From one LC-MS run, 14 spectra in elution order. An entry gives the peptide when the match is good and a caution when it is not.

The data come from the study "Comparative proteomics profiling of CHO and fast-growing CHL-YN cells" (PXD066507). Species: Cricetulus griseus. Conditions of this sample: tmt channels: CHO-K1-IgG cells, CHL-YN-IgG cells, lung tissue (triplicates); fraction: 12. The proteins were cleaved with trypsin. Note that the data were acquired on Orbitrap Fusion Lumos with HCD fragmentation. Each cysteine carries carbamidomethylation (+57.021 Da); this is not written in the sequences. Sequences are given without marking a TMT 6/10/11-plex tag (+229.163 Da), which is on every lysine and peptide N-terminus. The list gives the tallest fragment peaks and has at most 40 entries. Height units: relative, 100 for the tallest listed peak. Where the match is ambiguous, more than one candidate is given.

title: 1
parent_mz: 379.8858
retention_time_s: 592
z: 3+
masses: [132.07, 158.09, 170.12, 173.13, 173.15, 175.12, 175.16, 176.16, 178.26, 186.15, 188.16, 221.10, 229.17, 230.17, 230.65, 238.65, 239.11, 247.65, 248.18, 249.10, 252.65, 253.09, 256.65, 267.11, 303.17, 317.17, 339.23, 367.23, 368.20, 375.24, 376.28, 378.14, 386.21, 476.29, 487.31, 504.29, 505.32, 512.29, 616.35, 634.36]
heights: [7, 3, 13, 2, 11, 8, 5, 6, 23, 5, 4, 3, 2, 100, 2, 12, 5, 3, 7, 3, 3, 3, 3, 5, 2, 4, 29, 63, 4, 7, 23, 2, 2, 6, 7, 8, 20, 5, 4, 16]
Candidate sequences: no peptide assigned

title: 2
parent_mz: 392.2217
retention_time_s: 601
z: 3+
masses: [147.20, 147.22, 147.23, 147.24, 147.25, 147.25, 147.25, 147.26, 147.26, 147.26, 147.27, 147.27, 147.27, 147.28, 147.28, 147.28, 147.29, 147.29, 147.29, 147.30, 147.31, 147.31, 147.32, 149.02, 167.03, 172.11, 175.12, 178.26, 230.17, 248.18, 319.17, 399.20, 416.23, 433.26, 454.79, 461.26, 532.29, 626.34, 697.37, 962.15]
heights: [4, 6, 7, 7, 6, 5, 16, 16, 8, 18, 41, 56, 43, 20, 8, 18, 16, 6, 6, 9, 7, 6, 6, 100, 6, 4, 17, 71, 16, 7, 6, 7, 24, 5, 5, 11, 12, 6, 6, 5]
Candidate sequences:
1. GSSAARPSGR, probability 90%
Calculated monoisotopic mass: 1173.6417 Da
Annotation: y1 at 175.12, y3 at 319.17, y4 at 416.23, b3 at 461.26, b4 at 532.29, y4-NH3 at 399.20, y6-NH3 at 626.34, y7-NH3 at 697.37, a3 at 433.26, whole tag at 230.17

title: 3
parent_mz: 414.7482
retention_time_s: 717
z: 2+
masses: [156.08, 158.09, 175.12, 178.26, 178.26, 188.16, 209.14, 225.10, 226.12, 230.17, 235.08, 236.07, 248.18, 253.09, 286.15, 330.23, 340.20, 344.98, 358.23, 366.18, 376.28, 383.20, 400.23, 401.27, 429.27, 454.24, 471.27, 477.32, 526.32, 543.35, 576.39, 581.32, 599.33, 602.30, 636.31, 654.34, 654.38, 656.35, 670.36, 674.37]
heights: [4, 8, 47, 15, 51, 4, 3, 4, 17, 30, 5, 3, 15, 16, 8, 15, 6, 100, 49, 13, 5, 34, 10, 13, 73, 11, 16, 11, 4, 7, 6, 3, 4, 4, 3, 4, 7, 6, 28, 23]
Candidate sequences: no confident match

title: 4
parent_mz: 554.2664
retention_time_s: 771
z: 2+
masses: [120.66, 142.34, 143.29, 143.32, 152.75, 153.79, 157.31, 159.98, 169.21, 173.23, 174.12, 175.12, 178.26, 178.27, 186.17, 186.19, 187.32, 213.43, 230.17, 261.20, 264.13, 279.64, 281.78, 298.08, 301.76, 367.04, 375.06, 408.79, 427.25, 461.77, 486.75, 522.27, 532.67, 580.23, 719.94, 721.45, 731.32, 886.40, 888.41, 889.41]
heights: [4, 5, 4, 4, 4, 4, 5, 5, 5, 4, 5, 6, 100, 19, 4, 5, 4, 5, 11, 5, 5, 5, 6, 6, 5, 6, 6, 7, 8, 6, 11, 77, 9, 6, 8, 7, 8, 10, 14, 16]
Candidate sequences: no reliable match

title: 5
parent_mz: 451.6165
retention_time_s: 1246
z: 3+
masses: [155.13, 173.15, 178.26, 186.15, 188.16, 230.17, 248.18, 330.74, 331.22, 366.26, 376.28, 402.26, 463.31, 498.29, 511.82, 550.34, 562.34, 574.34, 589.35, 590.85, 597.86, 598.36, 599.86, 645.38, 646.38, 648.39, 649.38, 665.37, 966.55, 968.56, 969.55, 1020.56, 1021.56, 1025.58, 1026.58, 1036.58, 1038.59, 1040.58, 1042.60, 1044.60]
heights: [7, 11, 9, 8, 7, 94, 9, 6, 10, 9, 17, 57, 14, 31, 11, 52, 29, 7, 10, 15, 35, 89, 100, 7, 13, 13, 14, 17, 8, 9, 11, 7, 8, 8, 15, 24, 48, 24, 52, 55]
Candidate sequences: unassigned

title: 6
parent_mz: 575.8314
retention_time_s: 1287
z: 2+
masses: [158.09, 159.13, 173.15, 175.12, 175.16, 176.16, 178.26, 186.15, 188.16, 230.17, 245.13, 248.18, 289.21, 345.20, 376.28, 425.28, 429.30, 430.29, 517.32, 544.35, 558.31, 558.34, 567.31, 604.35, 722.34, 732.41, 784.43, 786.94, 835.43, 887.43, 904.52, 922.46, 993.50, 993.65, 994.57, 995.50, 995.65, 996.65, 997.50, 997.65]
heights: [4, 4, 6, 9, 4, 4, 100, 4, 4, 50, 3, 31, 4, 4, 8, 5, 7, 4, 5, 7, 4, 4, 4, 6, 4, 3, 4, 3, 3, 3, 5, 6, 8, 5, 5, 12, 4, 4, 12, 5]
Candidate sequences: unknown

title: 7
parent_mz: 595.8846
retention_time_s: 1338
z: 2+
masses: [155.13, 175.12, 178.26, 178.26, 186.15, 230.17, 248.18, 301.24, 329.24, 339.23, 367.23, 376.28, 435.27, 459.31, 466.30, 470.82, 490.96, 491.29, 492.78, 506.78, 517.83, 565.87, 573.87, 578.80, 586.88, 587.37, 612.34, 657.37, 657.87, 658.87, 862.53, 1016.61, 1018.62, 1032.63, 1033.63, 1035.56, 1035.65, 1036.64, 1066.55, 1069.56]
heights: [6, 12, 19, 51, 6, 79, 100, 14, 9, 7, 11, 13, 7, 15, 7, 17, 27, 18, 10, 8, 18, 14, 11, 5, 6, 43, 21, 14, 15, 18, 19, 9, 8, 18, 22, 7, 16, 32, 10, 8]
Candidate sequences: no peptide assigned

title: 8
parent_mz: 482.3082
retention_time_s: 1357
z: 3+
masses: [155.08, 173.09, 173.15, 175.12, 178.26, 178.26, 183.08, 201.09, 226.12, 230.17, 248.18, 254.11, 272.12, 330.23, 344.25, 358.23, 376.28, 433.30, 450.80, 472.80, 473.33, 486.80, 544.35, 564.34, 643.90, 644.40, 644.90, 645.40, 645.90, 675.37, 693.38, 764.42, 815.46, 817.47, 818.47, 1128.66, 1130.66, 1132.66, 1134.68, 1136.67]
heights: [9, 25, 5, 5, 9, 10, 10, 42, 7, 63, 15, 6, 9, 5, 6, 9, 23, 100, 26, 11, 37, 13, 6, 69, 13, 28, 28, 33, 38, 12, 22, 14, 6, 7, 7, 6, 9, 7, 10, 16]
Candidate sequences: not identified

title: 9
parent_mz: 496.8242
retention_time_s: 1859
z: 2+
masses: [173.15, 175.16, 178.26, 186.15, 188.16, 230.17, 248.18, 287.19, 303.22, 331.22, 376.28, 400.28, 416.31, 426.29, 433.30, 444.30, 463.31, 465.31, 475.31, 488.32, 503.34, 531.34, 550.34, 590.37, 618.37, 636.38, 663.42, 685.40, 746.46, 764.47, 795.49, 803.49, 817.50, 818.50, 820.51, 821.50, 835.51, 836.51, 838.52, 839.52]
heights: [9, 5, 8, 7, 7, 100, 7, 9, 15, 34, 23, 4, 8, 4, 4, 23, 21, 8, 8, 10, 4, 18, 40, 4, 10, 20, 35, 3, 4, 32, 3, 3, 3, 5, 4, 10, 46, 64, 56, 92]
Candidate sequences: unknown

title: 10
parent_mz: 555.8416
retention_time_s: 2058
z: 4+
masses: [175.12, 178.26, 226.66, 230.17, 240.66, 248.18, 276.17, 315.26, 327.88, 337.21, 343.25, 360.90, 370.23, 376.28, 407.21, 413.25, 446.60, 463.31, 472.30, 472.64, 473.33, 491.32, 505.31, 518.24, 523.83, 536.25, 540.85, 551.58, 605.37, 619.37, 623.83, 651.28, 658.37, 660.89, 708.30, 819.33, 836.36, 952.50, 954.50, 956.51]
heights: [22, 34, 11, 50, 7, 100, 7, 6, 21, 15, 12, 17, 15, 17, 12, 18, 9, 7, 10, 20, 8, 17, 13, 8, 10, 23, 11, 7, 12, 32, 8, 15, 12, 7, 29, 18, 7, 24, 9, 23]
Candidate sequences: no peptide assigned

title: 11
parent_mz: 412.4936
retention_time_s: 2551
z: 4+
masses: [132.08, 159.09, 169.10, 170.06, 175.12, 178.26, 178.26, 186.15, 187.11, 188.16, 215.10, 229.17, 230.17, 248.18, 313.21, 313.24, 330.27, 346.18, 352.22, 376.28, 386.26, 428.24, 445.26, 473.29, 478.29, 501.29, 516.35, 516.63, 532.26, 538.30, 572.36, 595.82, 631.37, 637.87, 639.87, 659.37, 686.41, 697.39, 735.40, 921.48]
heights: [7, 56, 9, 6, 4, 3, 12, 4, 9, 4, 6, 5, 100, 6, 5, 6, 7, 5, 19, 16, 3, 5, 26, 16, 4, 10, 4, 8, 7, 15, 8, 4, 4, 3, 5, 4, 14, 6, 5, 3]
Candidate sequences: not identified

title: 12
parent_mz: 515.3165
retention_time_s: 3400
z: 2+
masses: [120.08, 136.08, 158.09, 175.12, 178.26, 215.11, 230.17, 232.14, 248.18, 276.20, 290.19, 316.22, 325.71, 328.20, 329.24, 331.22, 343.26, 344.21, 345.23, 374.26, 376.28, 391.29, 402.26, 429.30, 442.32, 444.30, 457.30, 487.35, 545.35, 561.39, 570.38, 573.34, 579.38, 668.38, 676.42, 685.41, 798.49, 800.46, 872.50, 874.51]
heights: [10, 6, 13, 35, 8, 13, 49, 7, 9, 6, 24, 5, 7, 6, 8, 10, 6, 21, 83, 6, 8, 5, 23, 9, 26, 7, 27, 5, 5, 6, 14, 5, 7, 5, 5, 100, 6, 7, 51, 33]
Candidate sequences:
1. NLLDIGR, probability 85%
Calculated monoisotopic mass: 1028.6181 Da
Annotation: y1 at 175.12, y2 at 232.14, y3 at 345.23, y5 at 573.34, b1 at 344.21, b2 at 457.30, b3 at 570.38, b4 at 685.41, b5 at 798.49, y1-NH3 at 158.09, y2-NH3 at 215.11, y3-NH3 at 328.20, b4-NH3 at 668.38, a1 at 316.22, a2 at 429.30, whole tag at 230.17

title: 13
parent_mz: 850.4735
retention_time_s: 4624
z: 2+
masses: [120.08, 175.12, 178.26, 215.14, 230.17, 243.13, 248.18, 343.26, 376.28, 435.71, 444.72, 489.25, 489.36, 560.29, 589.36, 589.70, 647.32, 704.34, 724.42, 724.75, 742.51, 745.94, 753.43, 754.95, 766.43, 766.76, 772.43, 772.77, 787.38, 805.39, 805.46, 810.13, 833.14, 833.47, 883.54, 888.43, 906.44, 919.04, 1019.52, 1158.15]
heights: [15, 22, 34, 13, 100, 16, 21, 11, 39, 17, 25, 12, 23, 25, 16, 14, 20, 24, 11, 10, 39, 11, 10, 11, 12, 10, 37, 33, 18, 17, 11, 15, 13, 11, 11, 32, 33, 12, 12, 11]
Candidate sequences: none found

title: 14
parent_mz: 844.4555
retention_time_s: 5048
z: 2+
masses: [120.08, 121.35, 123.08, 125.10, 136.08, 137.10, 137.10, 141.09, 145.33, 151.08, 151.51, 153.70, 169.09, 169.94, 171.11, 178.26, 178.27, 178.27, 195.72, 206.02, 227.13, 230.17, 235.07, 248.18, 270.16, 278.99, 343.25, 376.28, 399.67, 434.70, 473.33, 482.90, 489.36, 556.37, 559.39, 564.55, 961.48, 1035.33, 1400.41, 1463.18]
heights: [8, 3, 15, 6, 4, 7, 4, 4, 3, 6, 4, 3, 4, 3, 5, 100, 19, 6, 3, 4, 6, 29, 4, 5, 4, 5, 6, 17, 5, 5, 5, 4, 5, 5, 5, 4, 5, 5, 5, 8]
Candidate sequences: no confident match